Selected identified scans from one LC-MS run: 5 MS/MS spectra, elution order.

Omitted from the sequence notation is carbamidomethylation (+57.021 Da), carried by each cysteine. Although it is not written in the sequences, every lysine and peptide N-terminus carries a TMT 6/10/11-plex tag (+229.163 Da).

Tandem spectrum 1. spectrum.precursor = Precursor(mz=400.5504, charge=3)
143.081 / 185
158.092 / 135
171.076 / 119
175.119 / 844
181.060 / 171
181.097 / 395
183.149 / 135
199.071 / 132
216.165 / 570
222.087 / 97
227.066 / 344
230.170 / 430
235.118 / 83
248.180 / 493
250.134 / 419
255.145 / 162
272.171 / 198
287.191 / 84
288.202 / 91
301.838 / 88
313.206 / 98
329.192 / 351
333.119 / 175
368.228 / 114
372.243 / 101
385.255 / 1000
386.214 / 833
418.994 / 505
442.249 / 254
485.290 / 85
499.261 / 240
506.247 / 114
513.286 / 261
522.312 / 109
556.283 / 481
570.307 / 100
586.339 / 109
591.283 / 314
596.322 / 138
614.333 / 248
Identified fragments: y1 +R at 175.119, y2 +I at 288.202, y3 +P at 385.255, y4 +H at 522.312, b2 +M[+15.9949]E at 506.247, y1-NH3 at 158.092, y3-NH3 at 368.228, b2-CH4SO at 442.249, b3-CH4SO at 513.286, b4-CH4SO at 614.333, cleaved tag at 230.170
Top hit: M[+15.9949]EATHPIR - 98%
Modified residues: oxidation on M1
Formula: C48[13C]4H87N14[15N]O15S
Matched intensity: 33%
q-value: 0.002

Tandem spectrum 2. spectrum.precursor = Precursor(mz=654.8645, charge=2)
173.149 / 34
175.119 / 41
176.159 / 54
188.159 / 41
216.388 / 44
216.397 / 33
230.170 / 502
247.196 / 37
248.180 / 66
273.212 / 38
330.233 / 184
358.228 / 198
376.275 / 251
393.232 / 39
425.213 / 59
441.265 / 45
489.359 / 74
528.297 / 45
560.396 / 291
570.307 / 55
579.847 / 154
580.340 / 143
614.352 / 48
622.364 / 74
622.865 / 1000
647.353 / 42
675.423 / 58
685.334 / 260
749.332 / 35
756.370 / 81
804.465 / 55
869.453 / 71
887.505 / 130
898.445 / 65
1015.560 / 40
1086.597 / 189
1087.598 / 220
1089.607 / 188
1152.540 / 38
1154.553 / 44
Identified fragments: y1 +K at 376.275, y2 +L at 489.359, y3 +A at 560.396, y4 +D at 675.423, y5 +E at 804.465, b1 +Q at 358.228, b4 +M[+15.9949]ED at 749.332, y6-CH4SO at 887.505, b2-CH4SO at 441.265, b3-CH4SO at 570.307, b4-CH4SO at 685.334, b5-CH4SO at 756.370, b6-CH4SO at 869.453, a1 at 330.233, parent-CH4SO^2+ at 622.865, cleaved tag at 230.170
Top hit: QM[+15.9949]EDALK - 99%
Modified residues: oxidation on M2
Formula: C50[13C]8H99N11[15N]2O18S
Matched intensity: 65%
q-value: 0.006

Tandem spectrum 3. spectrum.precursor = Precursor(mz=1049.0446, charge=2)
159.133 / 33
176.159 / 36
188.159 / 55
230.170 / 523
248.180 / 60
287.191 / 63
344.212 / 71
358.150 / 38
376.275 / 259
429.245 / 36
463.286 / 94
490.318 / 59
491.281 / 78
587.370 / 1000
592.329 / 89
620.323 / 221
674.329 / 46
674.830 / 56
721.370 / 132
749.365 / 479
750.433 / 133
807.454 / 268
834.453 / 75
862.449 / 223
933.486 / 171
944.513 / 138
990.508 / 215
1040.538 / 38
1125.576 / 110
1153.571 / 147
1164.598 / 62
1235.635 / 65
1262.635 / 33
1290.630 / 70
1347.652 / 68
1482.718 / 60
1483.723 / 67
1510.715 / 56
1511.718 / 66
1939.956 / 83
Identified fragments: y1 +K at 376.275, y2 +N at 490.318, y3 +P at 587.370, y4 +Y at 750.433, y5 +G at 807.454, y6 +H at 944.513, y8 +GY at 1164.598, y9 +A at 1235.635, b1 +G at 287.191, b2 +G at 344.212, b3 +F at 491.281, b4 +E at 620.323, b5 +E at 749.365, b6 +I at 862.449, b7 +A at 933.486, b8 +G at 990.508, b9 +Y at 1153.571, b10 +H at 1290.630, b11 +G at 1347.652, b11^2+ at 674.329, b12 +Y at 1510.715, a3 at 463.286, a4 at 592.329, a5 at 721.370, a6 at 834.453, a9 at 1125.576, a10 at 1262.635, a12 at 1482.718, parent-NH3^2+ at 1040.538, internal GYH at 358.150, cleaved tag at 230.170, b11^2+ M+1 at 674.830, a12 M+1 at 1483.723, b12 M+1 at 1511.718
Top hit: GGFEEIAGYHGYPNK - 99%
Modified residues: only the fixed ones
Formula: C91[13C]8H143N21[15N]2O27
Matched intensity: 95%
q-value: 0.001

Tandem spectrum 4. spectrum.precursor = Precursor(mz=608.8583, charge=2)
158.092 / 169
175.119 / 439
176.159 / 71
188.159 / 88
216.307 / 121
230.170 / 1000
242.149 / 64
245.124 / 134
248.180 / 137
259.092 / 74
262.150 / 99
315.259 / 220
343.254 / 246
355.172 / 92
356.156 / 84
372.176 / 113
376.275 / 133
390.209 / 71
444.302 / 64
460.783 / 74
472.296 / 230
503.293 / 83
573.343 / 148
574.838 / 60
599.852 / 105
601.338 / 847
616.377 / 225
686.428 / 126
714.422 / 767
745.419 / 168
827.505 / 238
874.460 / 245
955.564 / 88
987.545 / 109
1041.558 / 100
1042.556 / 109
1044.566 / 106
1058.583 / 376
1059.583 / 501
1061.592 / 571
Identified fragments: y1 +R at 175.119, y2 +S at 262.150, y3 +Q at 390.209, y4 +I at 503.293, y5 +I at 616.377, y6 +E at 745.419, y7 +E at 874.460, b1 +L at 343.254, b2 +E at 472.296, b3 +E at 601.338, b4 +I at 714.422, b5 +I at 827.505, b6 +Q at 955.564, y1-NH3 at 158.092, y2-NH3 at 245.124, a1 at 315.259, a2 at 444.302, a3 at 573.343, a4 at 686.428, parent-H2O^2+ at 599.852, internal IQ at 242.149, internal EE at 259.092, internal EEI at 372.176, cleaved tag at 230.170
Top hit: LEEIIQSR - 99%
Modified residues: only the fixed ones
Formula: C50[13C]4H94N13[15N]O17
Matched intensity: 69%
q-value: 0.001

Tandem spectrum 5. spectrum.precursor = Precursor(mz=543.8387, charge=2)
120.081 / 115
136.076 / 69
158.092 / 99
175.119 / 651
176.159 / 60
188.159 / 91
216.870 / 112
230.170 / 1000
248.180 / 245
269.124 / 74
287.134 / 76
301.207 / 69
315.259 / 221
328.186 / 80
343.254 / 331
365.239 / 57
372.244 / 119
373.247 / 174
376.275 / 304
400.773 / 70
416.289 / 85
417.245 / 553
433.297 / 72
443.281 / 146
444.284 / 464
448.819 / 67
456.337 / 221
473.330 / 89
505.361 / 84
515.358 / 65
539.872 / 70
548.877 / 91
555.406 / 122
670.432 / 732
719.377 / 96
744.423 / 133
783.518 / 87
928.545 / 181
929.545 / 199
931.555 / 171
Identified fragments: y1 +R at 175.119, y3 +IE at 417.245, y6 +LVD at 744.423, b1 +I at 343.254, b2 +L at 456.337, b3 +V at 555.406, b4 +D at 670.432, b5 +I at 783.518, y1-NH3 at 158.092, y2-NH3 at 287.134, a1 at 315.259, internal LVD at 328.186, cleaved tag at 230.170
Top hit: ILVDIER - 98%
Modified residues: only the fixed ones
Formula: C46[13C]4H88N11[15N]O14
Matched intensity: 56%
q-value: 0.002

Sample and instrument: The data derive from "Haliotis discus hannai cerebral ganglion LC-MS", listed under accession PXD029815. The material is from Haliotis discus hannai. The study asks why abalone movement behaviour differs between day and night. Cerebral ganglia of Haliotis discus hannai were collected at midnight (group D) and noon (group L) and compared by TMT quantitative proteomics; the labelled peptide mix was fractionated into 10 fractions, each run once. Ganglia lysed in urea/SDS buffer, trypsin digested, desalted, TMT 10-plex labelled, high-pH C18 fractionated into 10 fractions; EASY-nLC 1200 with Q Exactive HF-X, positive DDA, top-40 HCD. Conditions of this sample: run type: fraction series; material: cerebral ganglion; time of day: 00:00 (group D) and 12:00 (group L) mixed in TMT set. The peptides come from proteins digested with trypsin. These are HCD spectra.